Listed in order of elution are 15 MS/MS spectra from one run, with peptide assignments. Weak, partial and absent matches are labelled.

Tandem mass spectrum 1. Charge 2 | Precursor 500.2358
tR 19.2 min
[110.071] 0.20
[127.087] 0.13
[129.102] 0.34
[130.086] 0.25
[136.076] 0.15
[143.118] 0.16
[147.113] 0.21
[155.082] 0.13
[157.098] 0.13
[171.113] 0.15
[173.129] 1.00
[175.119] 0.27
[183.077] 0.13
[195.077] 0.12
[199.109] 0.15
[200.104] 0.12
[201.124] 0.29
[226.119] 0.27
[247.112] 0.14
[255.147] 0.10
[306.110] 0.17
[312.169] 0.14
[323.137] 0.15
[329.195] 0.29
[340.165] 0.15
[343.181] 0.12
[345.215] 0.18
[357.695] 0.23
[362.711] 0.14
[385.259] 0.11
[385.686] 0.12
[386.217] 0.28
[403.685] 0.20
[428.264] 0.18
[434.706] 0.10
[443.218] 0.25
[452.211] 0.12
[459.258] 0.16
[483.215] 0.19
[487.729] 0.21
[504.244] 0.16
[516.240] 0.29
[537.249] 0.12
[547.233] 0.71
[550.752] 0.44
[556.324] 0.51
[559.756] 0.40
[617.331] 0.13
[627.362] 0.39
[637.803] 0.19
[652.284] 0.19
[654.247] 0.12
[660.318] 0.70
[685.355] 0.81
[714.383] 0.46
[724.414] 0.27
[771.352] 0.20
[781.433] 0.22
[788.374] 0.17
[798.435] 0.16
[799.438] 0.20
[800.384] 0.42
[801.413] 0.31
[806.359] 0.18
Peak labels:
| m/z | ion |
|---|---|
| 175.119 | y1 |
| 329.195 | y3 |
| 386.217 | y4 |
| 547.233 | y5 |
| 660.318 | y6 |
| 788.374 | y7 |
| 443.218 | y8++ |
| 340.165 | b3 |
| 771.352 | y7-NH3 |
| 434.706 | y8-NH3++ |
| 195.077 | b2-NH3 |
| 323.137 | b3-NH3 |
| 312.169 | a3 |
Ranked matches:
  NPQIC[Carboxymethyl]GPGR (confidence 99%)
Modified residues: carboxymethylation on C5; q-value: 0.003; Observed mass: 998.457 Da

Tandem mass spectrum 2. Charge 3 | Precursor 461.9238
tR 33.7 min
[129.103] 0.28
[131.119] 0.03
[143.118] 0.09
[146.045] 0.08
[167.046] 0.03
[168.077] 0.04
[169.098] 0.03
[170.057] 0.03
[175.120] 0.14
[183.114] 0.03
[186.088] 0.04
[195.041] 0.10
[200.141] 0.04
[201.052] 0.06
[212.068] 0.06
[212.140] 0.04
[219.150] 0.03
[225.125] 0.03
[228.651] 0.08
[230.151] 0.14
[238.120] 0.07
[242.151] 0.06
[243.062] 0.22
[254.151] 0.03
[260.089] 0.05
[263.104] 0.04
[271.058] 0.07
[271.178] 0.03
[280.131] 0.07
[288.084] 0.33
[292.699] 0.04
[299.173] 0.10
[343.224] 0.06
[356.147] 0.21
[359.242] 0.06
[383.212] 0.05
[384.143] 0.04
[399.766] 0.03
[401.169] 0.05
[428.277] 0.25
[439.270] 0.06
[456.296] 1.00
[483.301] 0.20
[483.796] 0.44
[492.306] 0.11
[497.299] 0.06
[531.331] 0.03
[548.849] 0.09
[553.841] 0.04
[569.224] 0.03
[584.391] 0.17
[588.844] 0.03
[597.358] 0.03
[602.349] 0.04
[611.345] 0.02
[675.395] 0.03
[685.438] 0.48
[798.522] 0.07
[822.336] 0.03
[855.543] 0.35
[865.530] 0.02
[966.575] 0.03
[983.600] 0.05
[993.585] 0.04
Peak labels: nothing assigned
Ranked matches: not identified
Observed mass: 1382.750 Da

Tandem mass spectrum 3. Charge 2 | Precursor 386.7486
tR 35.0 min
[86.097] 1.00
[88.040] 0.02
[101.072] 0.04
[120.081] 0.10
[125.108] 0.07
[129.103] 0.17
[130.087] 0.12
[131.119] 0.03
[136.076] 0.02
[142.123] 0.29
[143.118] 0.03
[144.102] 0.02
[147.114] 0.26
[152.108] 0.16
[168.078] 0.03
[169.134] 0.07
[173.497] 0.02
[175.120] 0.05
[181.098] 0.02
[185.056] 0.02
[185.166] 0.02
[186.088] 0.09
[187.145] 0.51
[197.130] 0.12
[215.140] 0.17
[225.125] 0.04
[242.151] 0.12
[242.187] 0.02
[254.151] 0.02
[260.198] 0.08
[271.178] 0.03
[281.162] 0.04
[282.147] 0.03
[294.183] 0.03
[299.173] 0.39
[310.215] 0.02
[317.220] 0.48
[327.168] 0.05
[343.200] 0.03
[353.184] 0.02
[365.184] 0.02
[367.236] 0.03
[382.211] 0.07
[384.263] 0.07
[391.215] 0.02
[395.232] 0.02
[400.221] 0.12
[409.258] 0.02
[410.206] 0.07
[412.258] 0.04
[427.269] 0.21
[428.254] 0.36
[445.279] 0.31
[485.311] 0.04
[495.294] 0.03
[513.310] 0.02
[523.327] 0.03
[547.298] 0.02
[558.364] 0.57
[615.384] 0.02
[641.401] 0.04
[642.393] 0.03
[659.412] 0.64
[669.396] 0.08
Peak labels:
| m/z | ion |
|---|---|
| 147.114 | y1 |
| 260.198 | y2 |
| 317.220 | y3 |
| 445.279 | y4 |
| 558.364 | y5 |
| 659.412 | y6 |
| 215.140 | b2 |
| 513.310 | b5 |
| 129.103 | y1-H2O |
| 130.087 | y1-NH3 |
| 242.187 | y2-H2O |
| 427.269 | y4-H2O |
| 428.254 | y4-NH3 |
| 641.401 | y6-H2O |
| 197.130 | b2-H2O |
| 310.215 | b3-H2O |
| 495.294 | b5-H2O |
| 187.145 | a2 |
| 485.311 | a5 |
| 186.088 | internal-QG |
| 242.151 | internal-IQ |
| 299.173 | internal-IQG |
| 343.200 | internal-TIQ |
| 400.221 | internal-TIQG |
| 412.258 | internal-IQGL |
| 86.097 | Imm-L/I |
| 101.072 | Imm-Q |
Ranked matches:
  LTIQGLK (confidence 98%)
Modified residues: none; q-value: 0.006; Observed mass: 771.483 Da

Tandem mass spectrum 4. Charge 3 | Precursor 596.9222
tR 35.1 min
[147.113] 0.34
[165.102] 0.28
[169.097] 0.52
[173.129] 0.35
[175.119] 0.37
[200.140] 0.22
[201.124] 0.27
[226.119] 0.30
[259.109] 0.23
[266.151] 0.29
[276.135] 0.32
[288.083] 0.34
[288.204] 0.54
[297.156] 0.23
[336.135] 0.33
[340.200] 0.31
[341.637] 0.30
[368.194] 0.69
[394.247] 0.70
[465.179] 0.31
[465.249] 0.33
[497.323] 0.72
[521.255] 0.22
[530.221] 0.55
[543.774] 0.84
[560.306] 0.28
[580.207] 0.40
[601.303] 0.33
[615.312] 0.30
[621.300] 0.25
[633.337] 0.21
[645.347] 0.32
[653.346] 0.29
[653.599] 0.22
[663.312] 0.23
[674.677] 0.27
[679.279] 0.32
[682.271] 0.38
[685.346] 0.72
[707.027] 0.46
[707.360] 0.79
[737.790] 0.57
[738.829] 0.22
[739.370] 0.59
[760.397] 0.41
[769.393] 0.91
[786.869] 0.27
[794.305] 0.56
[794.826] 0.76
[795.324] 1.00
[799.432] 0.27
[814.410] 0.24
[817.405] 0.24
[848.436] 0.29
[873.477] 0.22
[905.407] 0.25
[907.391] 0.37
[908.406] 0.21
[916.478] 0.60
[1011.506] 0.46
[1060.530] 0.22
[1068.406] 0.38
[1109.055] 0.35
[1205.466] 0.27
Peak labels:
| m/z | ion |
|---|---|
| 175.119 | y1 |
| 336.135 | y2 |
| 465.179 | y3 |
| 580.207 | y4 |
| 679.279 | y5 |
| 794.305 | y6 |
| 907.391 | y7 |
| 1068.406 | y8 |
| 1205.466 | y9 |
| 682.271 | y11++ |
| 794.826 | y13++ |
| 530.221 | y13+++ |
| 201.124 | b2 |
| 737.790 | y12-NH3++ |
| 465.249 | b5-H2O |
| 173.129 | a2 |
| 795.324 | y13++ 13C |
Ranked matches:
  LSPQGTHC[Carboxymethyl]LDVDEC[Carboxymethyl]R (confidence 99%)
Modified residues: carboxymethylation on C8 and carboxymethylation on C14; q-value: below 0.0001; Observed mass: 1787.745 Da

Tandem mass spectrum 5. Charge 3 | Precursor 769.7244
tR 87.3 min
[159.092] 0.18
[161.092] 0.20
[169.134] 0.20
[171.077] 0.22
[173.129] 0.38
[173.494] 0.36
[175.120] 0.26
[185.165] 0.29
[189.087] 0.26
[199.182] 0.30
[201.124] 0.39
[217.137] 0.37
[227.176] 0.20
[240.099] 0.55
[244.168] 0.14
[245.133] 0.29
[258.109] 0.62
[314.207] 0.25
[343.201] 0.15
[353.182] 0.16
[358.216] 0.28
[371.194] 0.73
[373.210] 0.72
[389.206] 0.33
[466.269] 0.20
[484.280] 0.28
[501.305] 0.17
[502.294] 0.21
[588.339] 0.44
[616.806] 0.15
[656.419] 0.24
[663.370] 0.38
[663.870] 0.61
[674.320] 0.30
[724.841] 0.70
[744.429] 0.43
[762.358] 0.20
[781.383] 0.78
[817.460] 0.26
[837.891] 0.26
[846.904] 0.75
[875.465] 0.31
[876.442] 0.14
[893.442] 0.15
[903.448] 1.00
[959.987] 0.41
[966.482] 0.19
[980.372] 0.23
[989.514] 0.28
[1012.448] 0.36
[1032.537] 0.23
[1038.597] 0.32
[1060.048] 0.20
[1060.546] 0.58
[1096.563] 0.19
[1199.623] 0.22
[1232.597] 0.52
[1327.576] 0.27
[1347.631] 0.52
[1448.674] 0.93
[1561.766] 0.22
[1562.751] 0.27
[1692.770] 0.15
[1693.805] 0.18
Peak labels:
| m/z | ion |
|---|---|
| 373.210 | y3 |
| 501.305 | y4 |
| 588.339 | y5 |
| 744.429 | y7 |
| 875.465 | y8 |
| 989.514 | y9 |
| 1060.546 | y10 |
| 1232.597 | y12 |
| 616.806 | y12++ |
| 1347.631 | y13 |
| 674.320 | y13++ |
| 1448.674 | y14 |
| 724.841 | y14++ |
| 1561.766 | y15 |
| 781.383 | y15++ |
| 846.904 | y16++ |
| 903.448 | y17++ |
| 959.987 | y18++ |
| 1060.048 | y20++ |
| 189.087 | b2 |
| 389.206 | b4 |
| 502.294 | b5 |
| 837.891 | y16-H2O++ |
| 171.077 | b2-H2O |
| 258.109 | b3-H2O |
| 371.194 | b4-H2O |
| 484.280 | b5-H2O |
| 161.092 | a2 |
| 173.129 | internal-SI-CO |
| 199.182 | internal-II-CO |
| 201.124 | internal-SI |
| 217.137 | internal-IM-CO |
| 227.176 | internal-II |
| 245.133 | internal-IM |
| 314.207 | internal-SII |
| 358.216 | internal-IIM |
Ranked matches:
  STSIIIMLTDGDANMGVSKPEK (confidence 99%)
Modified residues: none; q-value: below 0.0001; Observed mass: 2306.151 Da

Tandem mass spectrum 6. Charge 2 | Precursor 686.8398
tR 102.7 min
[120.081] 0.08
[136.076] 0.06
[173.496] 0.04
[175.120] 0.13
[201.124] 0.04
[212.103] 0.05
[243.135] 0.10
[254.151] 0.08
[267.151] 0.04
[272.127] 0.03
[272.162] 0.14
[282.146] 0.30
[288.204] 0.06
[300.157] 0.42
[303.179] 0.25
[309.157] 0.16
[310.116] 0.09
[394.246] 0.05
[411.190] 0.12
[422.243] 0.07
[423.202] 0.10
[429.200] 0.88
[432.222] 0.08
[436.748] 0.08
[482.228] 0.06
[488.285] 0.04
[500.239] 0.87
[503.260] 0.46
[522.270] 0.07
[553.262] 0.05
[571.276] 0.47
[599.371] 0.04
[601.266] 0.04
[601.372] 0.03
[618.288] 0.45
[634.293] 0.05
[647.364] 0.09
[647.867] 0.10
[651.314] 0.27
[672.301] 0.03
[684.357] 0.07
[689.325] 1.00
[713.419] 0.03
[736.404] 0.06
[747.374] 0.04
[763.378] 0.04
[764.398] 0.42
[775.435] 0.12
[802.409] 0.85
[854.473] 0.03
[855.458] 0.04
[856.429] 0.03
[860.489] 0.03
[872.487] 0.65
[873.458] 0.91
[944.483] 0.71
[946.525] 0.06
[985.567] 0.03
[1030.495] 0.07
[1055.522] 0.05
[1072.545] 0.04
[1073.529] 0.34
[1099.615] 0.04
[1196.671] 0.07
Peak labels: nothing assigned
Ranked matches: unknown
Observed mass: 1371.665 Da

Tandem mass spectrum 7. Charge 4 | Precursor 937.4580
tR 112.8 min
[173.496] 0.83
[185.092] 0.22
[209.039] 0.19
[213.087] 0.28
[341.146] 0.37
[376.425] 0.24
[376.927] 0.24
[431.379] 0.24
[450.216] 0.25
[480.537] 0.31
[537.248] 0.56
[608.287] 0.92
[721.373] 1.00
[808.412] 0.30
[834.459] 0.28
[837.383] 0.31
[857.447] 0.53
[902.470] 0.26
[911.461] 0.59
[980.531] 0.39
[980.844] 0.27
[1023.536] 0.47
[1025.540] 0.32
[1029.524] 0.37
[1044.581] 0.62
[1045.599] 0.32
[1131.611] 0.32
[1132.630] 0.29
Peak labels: nothing assigned
Ranked matches: not identified
Observed mass: 3745.803 Da

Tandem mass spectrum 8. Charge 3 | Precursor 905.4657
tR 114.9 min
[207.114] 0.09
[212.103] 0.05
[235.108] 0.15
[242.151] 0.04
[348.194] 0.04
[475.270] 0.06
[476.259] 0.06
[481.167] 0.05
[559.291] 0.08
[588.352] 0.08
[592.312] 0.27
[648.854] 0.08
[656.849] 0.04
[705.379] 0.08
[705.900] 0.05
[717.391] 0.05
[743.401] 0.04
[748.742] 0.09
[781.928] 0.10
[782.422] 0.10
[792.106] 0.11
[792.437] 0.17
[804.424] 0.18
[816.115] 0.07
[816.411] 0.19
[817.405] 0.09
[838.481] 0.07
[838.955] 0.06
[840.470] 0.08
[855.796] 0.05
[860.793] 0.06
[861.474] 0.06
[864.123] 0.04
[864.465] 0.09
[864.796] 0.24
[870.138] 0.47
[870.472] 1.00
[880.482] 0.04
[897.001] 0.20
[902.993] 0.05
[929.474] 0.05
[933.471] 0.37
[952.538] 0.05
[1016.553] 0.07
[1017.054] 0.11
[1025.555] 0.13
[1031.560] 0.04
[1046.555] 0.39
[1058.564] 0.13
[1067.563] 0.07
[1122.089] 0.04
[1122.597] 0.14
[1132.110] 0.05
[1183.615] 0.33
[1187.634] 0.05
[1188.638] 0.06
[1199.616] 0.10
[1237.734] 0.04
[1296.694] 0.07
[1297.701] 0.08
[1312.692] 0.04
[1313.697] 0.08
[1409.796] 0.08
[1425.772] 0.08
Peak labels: nothing assigned
Ranked matches: not identified
Observed mass: 2713.375 Da

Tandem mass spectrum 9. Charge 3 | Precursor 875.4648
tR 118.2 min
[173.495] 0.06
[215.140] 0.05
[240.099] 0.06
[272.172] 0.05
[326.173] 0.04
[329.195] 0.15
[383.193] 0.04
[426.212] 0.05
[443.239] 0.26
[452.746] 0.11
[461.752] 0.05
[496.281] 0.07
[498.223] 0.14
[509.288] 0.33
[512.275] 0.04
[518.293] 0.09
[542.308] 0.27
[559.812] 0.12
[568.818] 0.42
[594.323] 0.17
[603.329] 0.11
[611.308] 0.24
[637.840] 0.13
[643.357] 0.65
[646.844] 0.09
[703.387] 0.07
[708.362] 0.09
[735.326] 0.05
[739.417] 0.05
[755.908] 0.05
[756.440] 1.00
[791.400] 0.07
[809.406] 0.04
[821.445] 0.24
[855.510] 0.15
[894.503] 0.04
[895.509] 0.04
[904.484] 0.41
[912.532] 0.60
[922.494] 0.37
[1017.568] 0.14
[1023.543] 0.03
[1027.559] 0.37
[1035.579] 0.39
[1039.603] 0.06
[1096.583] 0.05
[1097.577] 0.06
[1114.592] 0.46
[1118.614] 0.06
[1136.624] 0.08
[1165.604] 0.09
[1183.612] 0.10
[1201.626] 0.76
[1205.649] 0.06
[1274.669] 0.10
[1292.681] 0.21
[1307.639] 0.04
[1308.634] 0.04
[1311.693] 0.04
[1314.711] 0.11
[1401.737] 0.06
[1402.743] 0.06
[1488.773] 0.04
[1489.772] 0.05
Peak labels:
| m/z | ion |
|---|---|
| 272.172 | y2 |
| 329.195 | y3 |
| 443.239 | y4 |
| 542.308 | y5 |
| 643.357 | y6 |
| 756.440 | y7 |
| 855.510 | y8 |
| 912.532 | y9 |
| 1027.559 | y10 |
| 1114.592 | y11 |
| 1201.626 | y12 |
| 1314.711 | y13 |
| 1401.737 | y14 |
| 1488.773 | y15 |
| 496.281 | b5 |
| 611.308 | b6 |
| 708.362 | b7 |
| 821.445 | b8 |
| 922.494 | b9 |
| 1035.579 | b10 |
| 1136.624 | b11 |
| 426.212 | y4-NH3 |
| 739.417 | y7-NH3 |
| 895.509 | y9-NH3 |
| 1096.583 | y11-H2O |
| 1183.612 | y12-H2O |
| 904.484 | b9-H2O |
| 1017.568 | b10-H2O |
| 1118.614 | b11-H2O |
| 1205.649 | b12-H2O |
| 1292.681 | b13-H2O |
| 894.503 | a9 |
| 215.140 | internal-LT |
| 326.173 | internal-DPL |
| 383.193 | internal-PADV |
| 498.223 | internal-PADVD |
| 1097.577 | y11-H2O 13C |
| 1402.743 | y14 13C |
| 1489.772 | y15 13C |
Ranked matches:
  IPADVDPLTITSSLSSDGVLTVNGPR (confidence 95%)
Modified residues: none; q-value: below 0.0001; Observed mass: 2623.373 Da

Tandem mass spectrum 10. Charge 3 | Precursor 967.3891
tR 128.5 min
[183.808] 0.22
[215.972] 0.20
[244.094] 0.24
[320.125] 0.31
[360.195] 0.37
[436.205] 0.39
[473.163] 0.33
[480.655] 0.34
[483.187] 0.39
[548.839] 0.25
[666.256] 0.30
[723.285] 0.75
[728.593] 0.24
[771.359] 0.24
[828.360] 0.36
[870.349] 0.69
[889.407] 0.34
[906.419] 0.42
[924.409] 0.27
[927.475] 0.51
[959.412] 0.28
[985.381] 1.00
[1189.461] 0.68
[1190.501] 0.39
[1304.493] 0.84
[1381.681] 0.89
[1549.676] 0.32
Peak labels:
| m/z | ion |
|---|---|
| 436.205 | y4 |
| 666.256 | y6 |
| 723.285 | y7 |
| 870.349 | y8 |
| 985.381 | y9 |
| 1189.461 | y11 |
| 1304.493 | y12 |
| 483.187 | b4 |
| 906.419 | b7 |
| 244.094 | internal-GDA |
| 320.125 | internal-FDG |
Ranked matches:
  M[Oxidation]TYAYFLGGDAGDAFDGFDFGDDSSDK (confidence 90%)
Modified residues: oxidation on M1; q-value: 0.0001; Observed mass: 2899.145 Da

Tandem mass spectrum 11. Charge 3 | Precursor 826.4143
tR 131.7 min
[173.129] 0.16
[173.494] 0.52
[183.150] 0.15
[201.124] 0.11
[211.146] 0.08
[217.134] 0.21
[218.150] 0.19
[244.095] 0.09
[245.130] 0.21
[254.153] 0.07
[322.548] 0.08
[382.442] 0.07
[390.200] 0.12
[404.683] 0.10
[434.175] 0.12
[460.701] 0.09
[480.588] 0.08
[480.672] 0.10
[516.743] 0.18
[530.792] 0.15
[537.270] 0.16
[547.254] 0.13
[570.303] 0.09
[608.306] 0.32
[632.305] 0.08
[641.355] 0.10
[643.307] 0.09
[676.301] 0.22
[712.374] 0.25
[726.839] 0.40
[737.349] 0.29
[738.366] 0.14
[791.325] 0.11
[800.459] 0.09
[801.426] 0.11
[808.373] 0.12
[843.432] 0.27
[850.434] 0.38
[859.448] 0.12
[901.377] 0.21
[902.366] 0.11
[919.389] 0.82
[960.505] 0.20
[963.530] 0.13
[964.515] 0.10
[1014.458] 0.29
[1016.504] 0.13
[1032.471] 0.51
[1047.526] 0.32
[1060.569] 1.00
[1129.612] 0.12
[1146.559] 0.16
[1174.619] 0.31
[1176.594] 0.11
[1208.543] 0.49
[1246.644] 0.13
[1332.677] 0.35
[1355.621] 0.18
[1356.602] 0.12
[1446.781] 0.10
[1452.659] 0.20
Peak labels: nothing assigned
Ranked matches: unassigned
Observed mass: 2476.221 Da

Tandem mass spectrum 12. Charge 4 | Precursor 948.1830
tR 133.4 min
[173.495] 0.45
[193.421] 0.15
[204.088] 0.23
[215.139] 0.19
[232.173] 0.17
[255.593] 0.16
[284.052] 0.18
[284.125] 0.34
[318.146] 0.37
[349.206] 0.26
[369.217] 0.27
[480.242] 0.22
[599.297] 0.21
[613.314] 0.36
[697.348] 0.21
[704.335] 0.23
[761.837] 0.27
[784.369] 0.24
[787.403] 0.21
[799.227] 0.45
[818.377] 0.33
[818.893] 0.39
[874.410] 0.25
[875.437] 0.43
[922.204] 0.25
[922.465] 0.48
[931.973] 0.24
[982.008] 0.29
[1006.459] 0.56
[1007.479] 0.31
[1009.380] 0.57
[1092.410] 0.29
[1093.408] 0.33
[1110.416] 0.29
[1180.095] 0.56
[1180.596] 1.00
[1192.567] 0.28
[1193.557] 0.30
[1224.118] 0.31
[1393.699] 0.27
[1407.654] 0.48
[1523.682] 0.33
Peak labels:
| m/z | ion |
|---|---|
| 349.206 | y3 |
| 1006.459 | y9 |
| 1192.567 | y11 |
| 1407.654 | y14 |
| 704.335 | y14++ |
| 761.837 | y15++ |
| 818.377 | y16++ |
| 982.008 | y19++ |
| 1180.095 | y23++ |
| 799.227 | b6 |
| 1009.380 | b8 |
| 1110.416 | b9 |
| 922.465 | y18-H2O++ |
| 1092.410 | b9-H2O |
| 284.125 | internal-PAD |
| 1093.408 | b9-H2O 13C |
| 1180.596 | y23++ 13C |
Ranked matches:
  C[Carboxymethyl]PDYTC[Carboxymethyl]PITFSSPADITILLDGSASVGSHNFDTTK (confidence 90%)
Modified residues: carboxymethylation on C1 and carboxymethylation on C6; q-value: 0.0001; Observed mass: 3788.703 Da

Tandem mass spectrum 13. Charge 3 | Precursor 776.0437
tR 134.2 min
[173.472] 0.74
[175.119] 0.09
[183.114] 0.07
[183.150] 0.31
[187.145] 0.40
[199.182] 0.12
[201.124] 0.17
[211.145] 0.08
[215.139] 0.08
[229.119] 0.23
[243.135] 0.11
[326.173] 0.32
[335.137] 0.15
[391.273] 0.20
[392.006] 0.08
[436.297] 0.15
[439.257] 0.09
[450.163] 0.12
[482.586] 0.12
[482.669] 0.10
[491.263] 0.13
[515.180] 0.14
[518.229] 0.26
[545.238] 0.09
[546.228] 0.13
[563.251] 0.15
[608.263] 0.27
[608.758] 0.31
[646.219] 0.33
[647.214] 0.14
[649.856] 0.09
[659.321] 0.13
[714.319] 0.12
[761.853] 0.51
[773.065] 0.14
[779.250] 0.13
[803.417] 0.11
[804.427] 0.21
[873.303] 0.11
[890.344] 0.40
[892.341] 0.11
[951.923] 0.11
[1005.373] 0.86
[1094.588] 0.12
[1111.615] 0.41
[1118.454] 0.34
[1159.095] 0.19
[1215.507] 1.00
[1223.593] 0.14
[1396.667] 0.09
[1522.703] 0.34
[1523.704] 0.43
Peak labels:
| m/z | ion |
|---|---|
| 175.119 | y1 |
| 890.344 | y6 |
| 1005.373 | y7 |
| 1118.454 | y8 |
| 1215.507 | y9 |
| 608.263 | y9++ |
| 1522.703 | y12 |
| 761.853 | y12++ |
| 229.119 | b2 |
| 563.251 | b5 |
| 804.427 | b7 |
| 1111.615 | b10 |
| 545.238 | b5-H2O |
| 546.228 | b5-NH3 |
| 491.263 | b9-NH3++ |
| 1094.588 | b10-NH3 |
| 201.124 | a2 |
| 183.150 | internal-PI-CO |
| 211.145 | internal-PI |
| 335.137 | internal-GNY |
| 450.163 | internal-DGNY |
| 1523.704 | y12 13C |
Ranked matches:
  LDGNYLKPPIPLDLM[Oxidation]M[Oxidation]C[Carboxymethyl]FR (confidence 90%)
Modified residues: oxidation on M15, oxidation on M16 and carboxymethylation on C17; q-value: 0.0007; Observed mass: 2325.109 Da

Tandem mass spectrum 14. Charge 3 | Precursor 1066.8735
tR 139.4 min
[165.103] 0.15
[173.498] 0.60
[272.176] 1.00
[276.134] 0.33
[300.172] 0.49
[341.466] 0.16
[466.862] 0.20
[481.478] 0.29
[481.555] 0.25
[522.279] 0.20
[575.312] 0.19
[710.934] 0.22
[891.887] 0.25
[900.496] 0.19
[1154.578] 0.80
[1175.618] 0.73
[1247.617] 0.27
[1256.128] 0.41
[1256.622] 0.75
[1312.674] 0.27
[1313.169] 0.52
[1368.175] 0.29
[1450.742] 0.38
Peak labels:
| m/z | ion |
|---|---|
| 1154.578 | y10 |
| 1175.618 | y21++ |
| 1256.128 | y22++ |
| 1312.674 | y23++ |
| 300.172 | b2 |
| 1247.617 | y22-NH3++ |
| 1368.175 | y24-NH3++ |
| 272.176 | a2 |
| 276.134 | internal-FQ |
| 1256.622 | y22++ 13C |
| 1313.169 | y23++ 13C |
Ranked matches:
  WIFQLC[Carboxymethyl]PATETIVENLKPDTVYEFGVK (confidence 60%)
  anything else (confidence 40%)
Observed mass: 3197.599 Da

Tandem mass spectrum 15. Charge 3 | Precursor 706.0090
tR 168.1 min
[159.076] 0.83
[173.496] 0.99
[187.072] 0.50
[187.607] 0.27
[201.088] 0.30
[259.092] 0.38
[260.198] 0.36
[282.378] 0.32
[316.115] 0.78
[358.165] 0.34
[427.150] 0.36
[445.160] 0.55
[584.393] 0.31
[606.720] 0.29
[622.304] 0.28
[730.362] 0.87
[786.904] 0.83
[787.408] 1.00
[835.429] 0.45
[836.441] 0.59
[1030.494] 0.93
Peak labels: nothing assigned
Ranked matches: unknown
Observed mass: 2115.005 Da

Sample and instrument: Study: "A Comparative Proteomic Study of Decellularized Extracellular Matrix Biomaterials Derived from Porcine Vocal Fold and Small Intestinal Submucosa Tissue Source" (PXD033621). The material is from Sus scrofa. The sample: material: vocal fold; treatment: decellularized. The digestion used trypsin. The mass spectrometer used for acquisition was Orbitrap Fusion.